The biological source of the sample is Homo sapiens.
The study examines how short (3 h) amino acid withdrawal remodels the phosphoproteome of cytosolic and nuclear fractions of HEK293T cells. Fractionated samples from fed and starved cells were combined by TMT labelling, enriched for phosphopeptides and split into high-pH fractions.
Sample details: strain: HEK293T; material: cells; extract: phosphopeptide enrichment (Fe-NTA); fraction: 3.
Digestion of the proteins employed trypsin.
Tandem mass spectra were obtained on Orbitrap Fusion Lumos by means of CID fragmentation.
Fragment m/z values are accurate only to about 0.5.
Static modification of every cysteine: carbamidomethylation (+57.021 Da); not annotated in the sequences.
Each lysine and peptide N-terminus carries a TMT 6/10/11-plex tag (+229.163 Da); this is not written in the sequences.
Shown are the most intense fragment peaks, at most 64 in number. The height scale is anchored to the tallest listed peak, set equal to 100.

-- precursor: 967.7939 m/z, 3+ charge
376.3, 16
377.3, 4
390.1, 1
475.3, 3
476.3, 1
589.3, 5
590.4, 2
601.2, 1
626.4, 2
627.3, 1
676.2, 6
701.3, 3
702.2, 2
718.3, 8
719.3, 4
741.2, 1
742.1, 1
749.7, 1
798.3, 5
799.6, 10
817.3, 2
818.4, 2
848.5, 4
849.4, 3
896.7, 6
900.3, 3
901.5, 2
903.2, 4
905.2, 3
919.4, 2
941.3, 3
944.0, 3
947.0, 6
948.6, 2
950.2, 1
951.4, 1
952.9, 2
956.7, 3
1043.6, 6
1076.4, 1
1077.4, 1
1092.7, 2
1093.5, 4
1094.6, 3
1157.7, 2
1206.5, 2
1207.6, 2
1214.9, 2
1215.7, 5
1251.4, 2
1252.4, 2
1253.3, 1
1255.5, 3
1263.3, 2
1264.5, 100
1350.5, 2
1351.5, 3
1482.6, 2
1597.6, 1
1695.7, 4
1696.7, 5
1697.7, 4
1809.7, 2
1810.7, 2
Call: QQDS[+79.9663]QPEEVMDVLEM[+15.9949]VENVK, strong
Modifications: phosphorylation on S4 and oxidation on M15
Calculated monoisotopic mass: 2900.3590 Da
Mass error: +0.3 ppm
Cleavages seen: 7 of 19
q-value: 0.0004
Neutral mass: 2900.360 Da
Order not fixed by the main ion series: Q1-V9, M10-V12, E14-V16
Marked peaks:
376.3, 16 = y1
377.3, 4 = y1 13C
390.1, 1 = ?
475.3, 3 = y2
476.3, 1 = y2 13C
589.3, 5 = y3
590.4, 2 = y3 13C
601.2, 1 = ?
626.4, 2 = ?
627.3, 1 = ?
676.2, 6 = ?
701.3, 3 = y4-NH3
702.2, 2 = ?
718.3, 8 = y4
719.3, 4 = y4 13C
741.2, 1 = ?
742.1, 1 = ?
749.7, 1 = ?
798.3, 5 = b5-H3PO4
799.6, 10 = b12-H3PO4^2+
817.3, 2 = ?
818.4, 2 = ?
848.5, 4 = b12^2+
849.4, 3 = ?
896.7, 6 = ?
900.3, 3 = ?
901.5, 2 = ?
903.2, 4 = ?
905.2, 3 = ?
919.4, 2 = ?
941.3, 3 = ?
944.0, 3 = ?
947.0, 6 = ?
948.6, 2 = ?
950.2, 1 = ?
951.4, 1 = ?
952.9, 2 = ?
956.7, 3 = ?
1043.6, 6 = b16-H3PO4^2+
1076.4, 1 = ?
1077.4, 1 = ?
1092.7, 2 = b16^2+
1093.5, 4 = y7
1094.6, 3 = y7 13C
1157.7, 2 = ?
1206.5, 2 = ?
1207.6, 2 = ?
1214.9, 2 = ?
1215.7, 5 = ?
1251.4, 2 = ?
1252.4, 2 = ?
1253.3, 1 = ?
1255.5, 3 = ?
1263.3, 2 = ?
1264.5, 100 = y19-NH3^2+
1350.5, 2 = b9
1351.5, 3 = ?
1482.6, 2 = ?
1597.6, 1 = b12-H3PO4
1695.7, 4 = b12
1696.7, 5 = ?
1697.7, 4 = ?
1809.7, 2 = ?
1810.7, 2 = ?